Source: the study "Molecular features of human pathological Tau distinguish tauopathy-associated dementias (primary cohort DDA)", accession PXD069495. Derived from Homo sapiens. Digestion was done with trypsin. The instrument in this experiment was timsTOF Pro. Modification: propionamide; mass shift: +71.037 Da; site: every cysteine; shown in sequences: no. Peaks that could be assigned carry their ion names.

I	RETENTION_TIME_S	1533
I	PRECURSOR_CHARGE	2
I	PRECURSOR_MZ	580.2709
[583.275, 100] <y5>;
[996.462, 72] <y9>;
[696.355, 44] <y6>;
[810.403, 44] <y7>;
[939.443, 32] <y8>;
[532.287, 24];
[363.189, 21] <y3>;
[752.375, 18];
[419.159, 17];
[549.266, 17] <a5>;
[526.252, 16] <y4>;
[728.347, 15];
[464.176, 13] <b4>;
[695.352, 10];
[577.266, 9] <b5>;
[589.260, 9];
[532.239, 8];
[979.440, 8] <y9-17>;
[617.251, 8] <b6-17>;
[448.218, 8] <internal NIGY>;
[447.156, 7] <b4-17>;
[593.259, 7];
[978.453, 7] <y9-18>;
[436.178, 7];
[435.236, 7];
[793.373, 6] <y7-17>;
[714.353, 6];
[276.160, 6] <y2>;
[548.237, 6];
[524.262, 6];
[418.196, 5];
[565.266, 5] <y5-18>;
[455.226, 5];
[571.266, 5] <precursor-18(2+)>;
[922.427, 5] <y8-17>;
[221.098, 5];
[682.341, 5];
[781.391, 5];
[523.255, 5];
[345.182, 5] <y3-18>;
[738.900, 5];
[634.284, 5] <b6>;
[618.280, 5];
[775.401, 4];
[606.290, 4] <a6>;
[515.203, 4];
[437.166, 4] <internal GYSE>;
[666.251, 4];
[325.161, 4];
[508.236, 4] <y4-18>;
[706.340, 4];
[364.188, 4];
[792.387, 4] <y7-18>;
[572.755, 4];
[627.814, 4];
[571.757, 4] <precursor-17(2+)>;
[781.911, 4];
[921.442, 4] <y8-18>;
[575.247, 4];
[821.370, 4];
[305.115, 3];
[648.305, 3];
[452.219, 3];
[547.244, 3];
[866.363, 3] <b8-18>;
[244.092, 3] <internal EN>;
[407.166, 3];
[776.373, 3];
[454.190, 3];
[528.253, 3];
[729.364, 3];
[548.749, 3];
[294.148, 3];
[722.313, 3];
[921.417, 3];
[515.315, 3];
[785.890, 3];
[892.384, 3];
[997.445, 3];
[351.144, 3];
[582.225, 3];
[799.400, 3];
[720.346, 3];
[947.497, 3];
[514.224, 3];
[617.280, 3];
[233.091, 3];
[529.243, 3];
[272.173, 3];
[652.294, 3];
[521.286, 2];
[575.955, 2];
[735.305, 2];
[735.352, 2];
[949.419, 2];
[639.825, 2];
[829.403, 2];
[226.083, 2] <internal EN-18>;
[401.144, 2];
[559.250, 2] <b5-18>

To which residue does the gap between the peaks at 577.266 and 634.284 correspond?
Gap 57.018: glycine (G), residue mass 57.021.

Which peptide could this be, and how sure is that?
YGENIGYSEK
Probability correct: 99%
Close rivals: none found

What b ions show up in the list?
b4, b5 and b6.

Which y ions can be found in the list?
y2, y3, y4, y5, y6, y7, y8 and y9.